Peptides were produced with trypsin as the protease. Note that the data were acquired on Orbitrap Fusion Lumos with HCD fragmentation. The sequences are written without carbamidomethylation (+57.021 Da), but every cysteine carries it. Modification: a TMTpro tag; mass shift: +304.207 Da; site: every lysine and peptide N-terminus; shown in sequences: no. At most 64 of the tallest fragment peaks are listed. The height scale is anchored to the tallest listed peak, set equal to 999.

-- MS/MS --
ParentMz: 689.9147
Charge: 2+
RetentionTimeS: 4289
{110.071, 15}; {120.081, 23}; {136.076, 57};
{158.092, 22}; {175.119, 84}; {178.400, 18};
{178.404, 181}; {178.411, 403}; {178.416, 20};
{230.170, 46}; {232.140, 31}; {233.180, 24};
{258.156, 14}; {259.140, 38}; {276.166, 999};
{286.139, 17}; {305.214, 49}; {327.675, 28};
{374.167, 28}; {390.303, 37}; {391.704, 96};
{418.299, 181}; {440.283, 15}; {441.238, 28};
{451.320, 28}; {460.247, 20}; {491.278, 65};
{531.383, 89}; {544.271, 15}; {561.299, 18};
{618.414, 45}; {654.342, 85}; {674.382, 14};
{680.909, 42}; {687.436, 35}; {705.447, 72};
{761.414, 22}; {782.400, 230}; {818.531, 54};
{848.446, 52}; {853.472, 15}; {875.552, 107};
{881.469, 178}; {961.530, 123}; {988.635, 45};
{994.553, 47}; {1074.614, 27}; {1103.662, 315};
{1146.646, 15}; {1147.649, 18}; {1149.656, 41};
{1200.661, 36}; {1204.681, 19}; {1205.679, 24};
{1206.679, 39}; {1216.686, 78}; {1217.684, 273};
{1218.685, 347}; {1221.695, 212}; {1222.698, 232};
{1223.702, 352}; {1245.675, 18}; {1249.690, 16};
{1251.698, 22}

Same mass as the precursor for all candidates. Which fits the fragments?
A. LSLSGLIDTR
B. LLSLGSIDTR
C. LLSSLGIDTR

Choice C, LLSSLGIDTR.

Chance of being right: 0.99
Fragment ions:
276.166  y2
1103.662  b8
418.299  b1
961.530  y9
875.552  b6
531.383  b2
175.119  y1
705.447  b4
818.531  b5
848.446  y8
305.214  tag ion
618.414  b3
988.635  b7
680.909  p-18^2+
259.140  y2-17
390.303  a1
687.436  b4-18
374.167  y3-17
158.092  y1-17
761.414  y7
561.299  y5
286.139  internal GID
544.271  y5-17
674.382  y6
258.156  y2-18